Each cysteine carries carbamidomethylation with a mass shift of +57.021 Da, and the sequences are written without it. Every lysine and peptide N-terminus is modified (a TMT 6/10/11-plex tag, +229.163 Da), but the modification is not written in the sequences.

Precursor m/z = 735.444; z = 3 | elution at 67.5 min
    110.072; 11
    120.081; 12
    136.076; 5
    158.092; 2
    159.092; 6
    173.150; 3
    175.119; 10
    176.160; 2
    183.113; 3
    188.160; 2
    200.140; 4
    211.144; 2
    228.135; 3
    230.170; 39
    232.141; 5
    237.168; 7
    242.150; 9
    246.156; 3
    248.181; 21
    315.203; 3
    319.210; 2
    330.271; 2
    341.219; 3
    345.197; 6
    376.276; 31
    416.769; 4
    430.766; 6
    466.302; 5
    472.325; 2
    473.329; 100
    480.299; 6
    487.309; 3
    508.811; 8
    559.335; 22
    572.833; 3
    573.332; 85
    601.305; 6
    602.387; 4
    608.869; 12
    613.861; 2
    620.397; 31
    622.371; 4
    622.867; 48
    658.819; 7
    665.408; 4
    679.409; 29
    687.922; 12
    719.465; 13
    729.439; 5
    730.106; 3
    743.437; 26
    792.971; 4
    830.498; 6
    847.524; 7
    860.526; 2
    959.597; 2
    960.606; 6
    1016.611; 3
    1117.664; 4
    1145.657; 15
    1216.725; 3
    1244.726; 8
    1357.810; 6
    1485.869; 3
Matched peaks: 473.329: y2 | 573.332: b7++ | 622.867: b8++ | 230.170: cleaved tag | 620.397: y3 | 376.276: y1 | 679.409: b9++ | 743.437: b10++ | 1145.657: b7 | 719.465: y4 | 120.081: imm(F) | 242.150: internal-LQ | 1244.726: b8 | 508.811: b6++ | 847.524: y5 | 237.168: y2++ | 430.766: b4++ | 480.299: b5++ | 830.498: y5-NH3 | 960.606: y6 | 1357.810: b9 | 345.197: b1 | 729.439: precursor-H2O+++ | 1117.664: a7 | 602.387: y3-H2O | 792.971: b11++ | 200.140: internal-QV-CO | 341.219: internal-VLQ | 1485.869: b10 | 228.135: internal-QV | 1016.611: b6 | 1216.725: a8 | 860.526: b4 | 959.597: b5 | 613.861: b8-H2O++
Suggested sequence: DKGTVGEVLQVFPK [99%]
PTMs: only the fixed ones
Intensity explained: 76%
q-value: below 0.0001
Protein: Large ribosomal subunit protein uL24 (rplX, Q31L18)
Species: Synechococcus elongatus
Neutral mass: 2203.310 Da
Residues the ladder does not order: K2-T4

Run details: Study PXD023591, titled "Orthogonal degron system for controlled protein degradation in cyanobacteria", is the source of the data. Sample source (organism): Synechococcus elongatus PCC 7942 = FACHB-805. The sample: strain: PCC 7942; method: TMT labelling, nanoLC-MS/MS Q Exactive HF-X, HCD DDA; mixed conditions: uninduced, 2 h induced, 4 h induced degron system (3 replicates each). Digestion enzyme: trypsin.